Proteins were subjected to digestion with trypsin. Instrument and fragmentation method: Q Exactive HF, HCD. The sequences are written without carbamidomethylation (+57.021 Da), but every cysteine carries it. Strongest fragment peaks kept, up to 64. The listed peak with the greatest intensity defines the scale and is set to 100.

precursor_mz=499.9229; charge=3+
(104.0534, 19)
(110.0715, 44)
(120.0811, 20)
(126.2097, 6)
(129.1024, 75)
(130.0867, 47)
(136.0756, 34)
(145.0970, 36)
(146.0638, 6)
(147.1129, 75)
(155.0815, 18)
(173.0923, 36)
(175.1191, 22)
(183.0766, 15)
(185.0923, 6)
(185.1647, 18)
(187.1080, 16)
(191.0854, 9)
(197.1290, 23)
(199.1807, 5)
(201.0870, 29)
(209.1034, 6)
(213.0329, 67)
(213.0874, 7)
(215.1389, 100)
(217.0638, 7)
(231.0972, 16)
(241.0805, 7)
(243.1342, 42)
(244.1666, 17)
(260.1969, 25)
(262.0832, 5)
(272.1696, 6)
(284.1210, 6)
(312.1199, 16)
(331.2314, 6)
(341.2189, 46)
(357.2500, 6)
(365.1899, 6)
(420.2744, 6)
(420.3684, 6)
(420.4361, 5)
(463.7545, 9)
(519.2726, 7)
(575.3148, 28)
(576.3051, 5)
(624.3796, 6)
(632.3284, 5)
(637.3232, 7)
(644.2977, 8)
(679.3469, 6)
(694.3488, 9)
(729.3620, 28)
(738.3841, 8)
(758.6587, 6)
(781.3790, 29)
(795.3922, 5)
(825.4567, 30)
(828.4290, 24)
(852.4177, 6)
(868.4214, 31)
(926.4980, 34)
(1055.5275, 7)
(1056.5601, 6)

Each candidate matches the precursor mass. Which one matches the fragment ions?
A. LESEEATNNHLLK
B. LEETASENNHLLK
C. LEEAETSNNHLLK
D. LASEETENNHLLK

Result: C, LEEAETSNNHLLK. Matched ions (b and y): 4 for A, 4 for B, 8 for C and 3 for D.

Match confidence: 99%
Explained peaks: 110.0715 H immonium, 129.1024 y1-18, 130.0867 y1-17, 147.1129 y1, 215.1389 a2, 243.1342 b2, 260.1969 y2, 365.1899 int. NHL, 463.7545 y8^2, 519.2726 y9-18^2, 624.3796 y5, 825.4567 y7, 926.4980 y8, 1055.5275 y9